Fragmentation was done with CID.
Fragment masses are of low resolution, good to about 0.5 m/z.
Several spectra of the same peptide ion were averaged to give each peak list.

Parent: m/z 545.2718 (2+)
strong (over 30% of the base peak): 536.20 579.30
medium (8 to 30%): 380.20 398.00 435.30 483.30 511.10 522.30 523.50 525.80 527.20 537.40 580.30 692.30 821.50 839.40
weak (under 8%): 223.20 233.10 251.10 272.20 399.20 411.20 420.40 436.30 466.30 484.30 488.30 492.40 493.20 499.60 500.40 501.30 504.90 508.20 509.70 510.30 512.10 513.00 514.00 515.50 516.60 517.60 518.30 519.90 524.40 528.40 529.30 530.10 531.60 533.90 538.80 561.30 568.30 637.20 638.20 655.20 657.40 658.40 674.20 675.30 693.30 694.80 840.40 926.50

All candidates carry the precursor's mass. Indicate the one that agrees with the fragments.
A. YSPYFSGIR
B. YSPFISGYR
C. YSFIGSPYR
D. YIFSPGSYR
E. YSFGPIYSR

C
Matches among the b and y ions: 7 for A, 4 for B, 12 for C, 3 for D and 6 for E.

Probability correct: 99%
Peak assignments: 223.20 [a_2], 233.10 [b_2-H2O], 251.10 [b_2], 380.20 [b_3-H2O], 398.00 [b_3], 435.30 [y_3], 436.30 [y_3 iso1], 483.30 [a_4], 511.10 [b_4], 512.10 [b_4 iso1], 522.30 [y_4], 536.20 [precursor-H2O(2+)], 561.30 [y_5-H2O], 568.30 [b_5], 579.30 [y_5], 580.30 [y_5 iso1], 637.20 [b_6-H2O], 655.20 [b_6], 692.30 [y_6], 693.30 [y_6 iso1], 821.50 [y_7-H2O], 839.40 [y_7], 840.40 [y_7 iso1], 926.50 [y_8]